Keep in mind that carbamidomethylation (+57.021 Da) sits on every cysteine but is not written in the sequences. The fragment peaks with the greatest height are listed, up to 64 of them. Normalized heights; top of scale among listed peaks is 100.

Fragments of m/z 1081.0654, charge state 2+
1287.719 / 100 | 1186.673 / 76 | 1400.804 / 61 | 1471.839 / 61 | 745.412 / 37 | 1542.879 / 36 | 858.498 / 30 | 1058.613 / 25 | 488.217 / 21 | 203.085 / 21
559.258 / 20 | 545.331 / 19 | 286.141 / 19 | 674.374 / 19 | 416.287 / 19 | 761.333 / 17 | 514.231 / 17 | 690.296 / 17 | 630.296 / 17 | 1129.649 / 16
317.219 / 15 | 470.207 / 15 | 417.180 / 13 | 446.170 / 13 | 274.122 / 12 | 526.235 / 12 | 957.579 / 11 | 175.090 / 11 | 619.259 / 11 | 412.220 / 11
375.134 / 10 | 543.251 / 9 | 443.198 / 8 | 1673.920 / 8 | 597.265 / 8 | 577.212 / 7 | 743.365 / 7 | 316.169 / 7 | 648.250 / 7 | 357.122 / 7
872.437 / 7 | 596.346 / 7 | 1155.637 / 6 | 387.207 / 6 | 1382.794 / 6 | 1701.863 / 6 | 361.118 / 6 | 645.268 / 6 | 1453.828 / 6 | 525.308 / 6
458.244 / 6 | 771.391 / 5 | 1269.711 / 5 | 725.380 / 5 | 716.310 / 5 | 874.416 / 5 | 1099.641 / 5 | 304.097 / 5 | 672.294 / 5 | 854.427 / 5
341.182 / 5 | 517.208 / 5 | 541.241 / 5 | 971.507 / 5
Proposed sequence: AMLGDMAALTGATVIAEEVGLK (very high)
Mods: none
Elemental formula: C93H161N23O31S2
Calculated monoisotopic mass: 2160.1170 Da
Mass error: -0.4 ppm
Intensity explained: 75%
Cleavages seen: 16 of 21
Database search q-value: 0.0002
Species: Streptomyces rimosus
Residues whose order the peaks leave open: A1-M2, G4-D5, T13-V14, G20-K22
Peak assignments: 175.090 is a2, 203.085 is b2, 274.122 is MAA internal, 286.141 is LGD internal, 304.097 is GDM internal, 316.169 is b3, 317.219 is y3, 375.134 is GDMA internal, 387.207 is MAAL internal, 416.287 is y4, 417.180 is MLGD internal, 470.207 is b5-18, 488.217 is b5, 545.331 is y5, 619.259 is b6, 674.374 is y6, 690.296 is b7, 745.412 is y7, 761.333 is b8, 858.498 is y8, 874.416 is b9, 971.507 is y20-17^2, 1058.613 is y10, 1129.649 is y11, 1186.673 is y12, 1269.711 is y13-18, 1287.719 is y13, 1382.794 is y14-18, 1400.804 is y14, 1453.828 is y15-18, 1471.839 is y15, 1542.879 is y16, 1673.920 is y17

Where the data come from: Species: Streptomyces rimosus subsp. rimosus. Sample details: material: cells. Enzymatic digestion was performed using trypsin. Note that the instrument was Q Exactive HF. Processing: isotope clusters collapsed and converted to charge 1; other peaks left as measured.